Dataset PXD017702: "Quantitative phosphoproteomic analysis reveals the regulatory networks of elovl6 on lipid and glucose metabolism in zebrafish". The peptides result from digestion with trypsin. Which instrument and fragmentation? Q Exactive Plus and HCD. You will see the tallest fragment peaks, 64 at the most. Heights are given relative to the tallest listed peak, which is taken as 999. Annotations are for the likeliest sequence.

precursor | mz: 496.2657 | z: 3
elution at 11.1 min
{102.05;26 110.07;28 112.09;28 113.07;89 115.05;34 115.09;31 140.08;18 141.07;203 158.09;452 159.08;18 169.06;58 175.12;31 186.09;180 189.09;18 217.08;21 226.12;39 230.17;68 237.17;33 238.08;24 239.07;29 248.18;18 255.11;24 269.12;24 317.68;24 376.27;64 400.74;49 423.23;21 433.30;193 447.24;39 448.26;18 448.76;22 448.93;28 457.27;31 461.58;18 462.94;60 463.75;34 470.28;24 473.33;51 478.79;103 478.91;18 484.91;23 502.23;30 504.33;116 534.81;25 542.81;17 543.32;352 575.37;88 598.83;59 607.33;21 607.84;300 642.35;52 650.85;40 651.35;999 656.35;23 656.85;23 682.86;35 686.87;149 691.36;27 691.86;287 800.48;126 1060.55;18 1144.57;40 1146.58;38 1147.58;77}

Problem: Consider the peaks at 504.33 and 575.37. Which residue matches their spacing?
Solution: Taking the difference yields 71.04, in agreement with alanine (A), residue mass 71.04.

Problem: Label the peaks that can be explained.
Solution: 376.27 = y1 | 433.30 = y2 | 504.33 = y3 | 575.37 = y4 | 800.48 = y6 | 400.74 = y6++ | 478.79 = y7++ | 543.32 = y8++ | 607.84 = y9++ | 651.35 = y10++ | 686.87 = y11++ | 186.09 = b2 | 470.28 = y7-NH3++ | 598.83 = y9-H2O++ | 642.35 = y10-H2O++ | 169.06 = b2-NH3 | 255.11 = b3-H2O | 158.09 = a2 | 141.07 = AS-H2O internal | 159.08 = AS internal | 189.09 = SE-CO internal | 217.08 = SE internal | 226.12 = PQ internal | 502.23 = SEER internal | 102.05 = Imm-E | 112.09 = Imm-R-NH3 | 230.17 = cleaved tag

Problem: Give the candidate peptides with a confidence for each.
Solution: NASEERPQAAGK(tmt), 99%

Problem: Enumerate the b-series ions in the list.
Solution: b2.

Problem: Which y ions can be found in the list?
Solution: y1, y2, y3, y4, y6, y7, y8, y9, y10 and y11.

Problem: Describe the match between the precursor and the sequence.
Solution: Error in ppm: +0.9 (calculated m/z 496.2652).